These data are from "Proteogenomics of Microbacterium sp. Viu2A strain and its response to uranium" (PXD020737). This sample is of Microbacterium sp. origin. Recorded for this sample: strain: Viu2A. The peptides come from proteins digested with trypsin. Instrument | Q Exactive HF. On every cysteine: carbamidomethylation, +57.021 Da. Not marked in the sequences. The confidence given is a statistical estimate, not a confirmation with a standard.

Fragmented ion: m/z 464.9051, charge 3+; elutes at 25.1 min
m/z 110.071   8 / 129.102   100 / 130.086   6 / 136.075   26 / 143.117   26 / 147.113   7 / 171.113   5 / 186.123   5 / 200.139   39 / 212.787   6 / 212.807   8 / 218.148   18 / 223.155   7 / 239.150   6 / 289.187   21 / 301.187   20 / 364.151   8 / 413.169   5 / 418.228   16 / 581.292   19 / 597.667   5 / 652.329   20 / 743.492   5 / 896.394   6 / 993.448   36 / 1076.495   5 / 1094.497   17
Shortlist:
1. VAKTPDEAYEAAK	confident, 99%
Mods: none | Chemical formula: C61H97N15O22 | Theoretical neutral mass: 1391.6933 Da | Precursor error: +0.2 ppm | Share of listed intensity explained: 89% | Bonds covered: 10 of 12 | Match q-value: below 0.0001 | Source protein: Succinate--CoA ligase [ADP-forming] subunit beta (sucC, A0AAD3X1V0) | Measured neutral mass: 1391.693 Da
What each peak is:
m/z 110.071   8 "unassigned" / 129.102   100 "y1-18" / 130.086   6 "y1-17" / 136.075   26 "Imm-Y" / 143.117   26 "a2" / 147.113   7 "y1" / 171.113   5 "b2" / 186.123   5 "unassigned" / 200.139   39 "y2-18" / 212.787   6 "unassigned" / 212.807   8 "unassigned" / 218.148   18 "y2" / 223.155   7 "unassigned" / 239.150   6 "unassigned" / 289.187   21 "y3" / 301.187   20 "int. AKT" / 364.151   8 "int. EAY" / 413.169   5 "int. PDEA" / 418.228   16 "y4" / 581.292   19 "y5" / 597.667   5 "unassigned" / 652.329   20 "y6" / 743.492   5 "unassigned" / 896.394   6 "y8" / 993.448   36 "y9" / 1076.495   5 "y10-18" / 1094.497   17 "y10"